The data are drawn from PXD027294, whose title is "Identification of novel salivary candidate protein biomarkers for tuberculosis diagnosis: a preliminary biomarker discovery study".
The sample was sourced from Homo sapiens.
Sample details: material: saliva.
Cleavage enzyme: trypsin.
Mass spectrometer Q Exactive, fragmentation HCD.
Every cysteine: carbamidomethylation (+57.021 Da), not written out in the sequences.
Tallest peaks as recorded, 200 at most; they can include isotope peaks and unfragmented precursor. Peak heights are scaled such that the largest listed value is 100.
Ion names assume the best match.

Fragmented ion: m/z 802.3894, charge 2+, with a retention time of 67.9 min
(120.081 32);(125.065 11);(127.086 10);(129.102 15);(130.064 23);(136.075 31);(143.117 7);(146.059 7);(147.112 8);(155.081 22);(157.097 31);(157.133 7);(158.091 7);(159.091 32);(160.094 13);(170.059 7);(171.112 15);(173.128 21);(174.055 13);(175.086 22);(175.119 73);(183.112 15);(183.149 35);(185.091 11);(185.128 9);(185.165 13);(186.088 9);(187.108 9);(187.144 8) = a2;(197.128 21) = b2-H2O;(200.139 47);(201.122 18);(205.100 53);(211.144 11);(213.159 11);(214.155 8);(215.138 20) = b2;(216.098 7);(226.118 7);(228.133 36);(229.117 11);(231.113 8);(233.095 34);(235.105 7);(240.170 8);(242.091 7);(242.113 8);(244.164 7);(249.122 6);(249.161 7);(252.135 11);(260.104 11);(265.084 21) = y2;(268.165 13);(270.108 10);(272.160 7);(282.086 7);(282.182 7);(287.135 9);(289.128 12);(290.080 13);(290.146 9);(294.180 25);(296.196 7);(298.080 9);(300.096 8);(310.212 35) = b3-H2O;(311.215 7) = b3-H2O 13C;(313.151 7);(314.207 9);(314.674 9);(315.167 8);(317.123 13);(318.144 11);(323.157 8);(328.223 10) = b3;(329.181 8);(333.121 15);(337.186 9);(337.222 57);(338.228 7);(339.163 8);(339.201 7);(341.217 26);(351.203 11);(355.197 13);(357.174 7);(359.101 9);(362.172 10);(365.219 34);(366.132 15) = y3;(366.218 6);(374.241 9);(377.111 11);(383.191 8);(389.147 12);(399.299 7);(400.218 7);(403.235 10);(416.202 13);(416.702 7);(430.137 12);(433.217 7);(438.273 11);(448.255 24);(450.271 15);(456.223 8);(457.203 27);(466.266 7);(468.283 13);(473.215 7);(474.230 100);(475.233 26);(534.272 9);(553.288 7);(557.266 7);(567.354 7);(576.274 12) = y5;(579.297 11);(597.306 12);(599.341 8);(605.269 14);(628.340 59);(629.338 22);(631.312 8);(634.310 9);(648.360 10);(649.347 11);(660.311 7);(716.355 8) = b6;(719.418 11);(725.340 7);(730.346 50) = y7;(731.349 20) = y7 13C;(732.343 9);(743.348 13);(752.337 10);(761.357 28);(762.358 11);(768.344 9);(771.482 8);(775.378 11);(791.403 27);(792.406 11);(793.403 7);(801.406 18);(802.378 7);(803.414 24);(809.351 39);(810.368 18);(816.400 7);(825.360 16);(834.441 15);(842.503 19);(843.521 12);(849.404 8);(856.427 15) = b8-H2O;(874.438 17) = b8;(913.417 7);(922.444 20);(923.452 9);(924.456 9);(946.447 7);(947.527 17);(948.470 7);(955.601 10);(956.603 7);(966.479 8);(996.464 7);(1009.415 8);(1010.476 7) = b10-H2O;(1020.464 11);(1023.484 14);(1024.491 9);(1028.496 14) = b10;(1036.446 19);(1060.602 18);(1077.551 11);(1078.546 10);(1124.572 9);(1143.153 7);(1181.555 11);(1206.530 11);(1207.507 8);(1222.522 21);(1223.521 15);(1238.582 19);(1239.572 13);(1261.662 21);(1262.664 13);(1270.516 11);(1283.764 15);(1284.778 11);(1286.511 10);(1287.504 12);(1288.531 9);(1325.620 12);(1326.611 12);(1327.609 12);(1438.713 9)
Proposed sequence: LTLVCESAPGPITMD
Match probability: 85%
Modified residues: only the fixed ones | Calculated monoisotopic mass: 1602.7633 Da | Intensity explained: 10% | Measured neutral mass: 1602.764 Da | Cleavage: one end was not made by the enzyme | Order not shown by the fragments: L1-T2, V4-E6, S7-A8, P9-G10, P11-I12, M14-D15